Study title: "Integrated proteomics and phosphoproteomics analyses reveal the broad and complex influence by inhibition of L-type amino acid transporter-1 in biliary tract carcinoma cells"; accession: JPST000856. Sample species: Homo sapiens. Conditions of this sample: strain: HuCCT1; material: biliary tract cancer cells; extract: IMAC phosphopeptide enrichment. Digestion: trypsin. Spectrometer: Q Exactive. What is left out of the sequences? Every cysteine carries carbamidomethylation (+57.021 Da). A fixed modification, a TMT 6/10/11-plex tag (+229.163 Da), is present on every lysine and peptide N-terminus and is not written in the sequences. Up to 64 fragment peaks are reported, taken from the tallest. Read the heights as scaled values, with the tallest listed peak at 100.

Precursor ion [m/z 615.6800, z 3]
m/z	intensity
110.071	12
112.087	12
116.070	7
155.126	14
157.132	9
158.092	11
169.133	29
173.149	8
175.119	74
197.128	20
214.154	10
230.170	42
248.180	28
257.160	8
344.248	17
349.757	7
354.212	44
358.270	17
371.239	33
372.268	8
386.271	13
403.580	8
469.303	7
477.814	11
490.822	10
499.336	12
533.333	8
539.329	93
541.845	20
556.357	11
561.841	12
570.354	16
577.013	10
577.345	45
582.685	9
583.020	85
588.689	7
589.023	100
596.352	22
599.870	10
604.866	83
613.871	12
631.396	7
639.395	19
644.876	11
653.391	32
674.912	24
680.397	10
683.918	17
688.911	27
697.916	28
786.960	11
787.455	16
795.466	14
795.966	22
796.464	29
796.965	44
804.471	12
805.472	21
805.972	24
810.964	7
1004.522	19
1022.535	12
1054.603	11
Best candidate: RKPNAGGS[Phospho]PAPVR
How sure: confident, 99%
Calculated monoisotopic mass: 1844.0188 Da | Error: -0.3 ppm | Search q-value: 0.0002 | Protein match: MAP7 domain-containing protein 1 (MAP7D1, Q3KQU3) | Species: Homo sapiens | Precursor neutral mass: 1844.018 Da | Order not fixed by the main ion series: P3-N4, A5-G6, P9-A10, P11-V12
What each peak is:
175.119: y1
371.239: y3
539.329: y5
386.271: b1
372.268: b2++
477.814: b4++
541.845: b6++
570.354: b7++
158.092: y1-NH3
257.160: y2-NH3
354.212: y3-NH3
1004.522: y11-H3PO4
469.303: b4-NH3++
533.333: b6-NH3++
561.841: b7-NH3++
604.866: b8-H3PO4++
653.391: b9-H3PO4++
688.911: b10-H3PO4++
583.020: parent-H3PO4+++
169.133: int PV-CO
197.128: int PV
112.087: imm(R-NH3)
230.170: whole tag